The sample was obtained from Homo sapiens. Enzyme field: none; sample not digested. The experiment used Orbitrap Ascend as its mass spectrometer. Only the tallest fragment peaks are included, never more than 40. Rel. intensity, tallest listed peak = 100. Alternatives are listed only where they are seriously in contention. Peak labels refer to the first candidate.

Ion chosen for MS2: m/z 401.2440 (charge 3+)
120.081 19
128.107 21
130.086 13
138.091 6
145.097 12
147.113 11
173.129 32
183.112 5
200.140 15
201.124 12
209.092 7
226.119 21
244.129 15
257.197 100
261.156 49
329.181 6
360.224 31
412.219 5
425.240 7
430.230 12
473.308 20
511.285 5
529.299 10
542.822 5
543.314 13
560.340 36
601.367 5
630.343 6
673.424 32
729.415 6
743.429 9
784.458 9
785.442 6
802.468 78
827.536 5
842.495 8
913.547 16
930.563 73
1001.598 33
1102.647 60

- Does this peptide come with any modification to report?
  None to report.

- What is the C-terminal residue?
  K = lysine.

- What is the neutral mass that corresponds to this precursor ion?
  1200.710 Da = 3 × (m/z − 1.00728).

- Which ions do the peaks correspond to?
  {"y1 +K": 147.113, "y2 +N": 261.156, "y3 +V": 360.224, "y4 +L": 473.308, "y5 +S": 560.340, "y6 +L": 673.424, "y7 +E": 802.468, "y8 +K": 930.563, "y9 +A": 1001.598, "y10 +T": 1102.647, "b2 +VT": 201.124, "b5 +AKE": 529.299, "b7 +LS": 729.415, "b8 +L": 842.495, "y1-NH3": 130.086, "y2-NH3": 244.129, "y5-NH3": 543.314, "y7-H2O": 784.458, "y7-NH3": 785.442, "y10-H2O(2+)": 542.822, "b2-H2O": 183.112, "b5-H2O": 511.285, "a2": 173.129, "int AK": 200.140, "int AKE": 329.181, "int TAKE": 430.230}

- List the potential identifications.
  VTAKELSLVNK, confident, 99%

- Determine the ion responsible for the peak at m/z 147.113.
  m/z 147.113: y1, the last residue (K), charge 1+.

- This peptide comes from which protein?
  LIM domain and actin-binding protein 1 (LIMA1, Q9UHB6), residues 18 to 28.

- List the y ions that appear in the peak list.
  y1, y2, y3, y4, y5, y6, y7, y8, y9 and y10.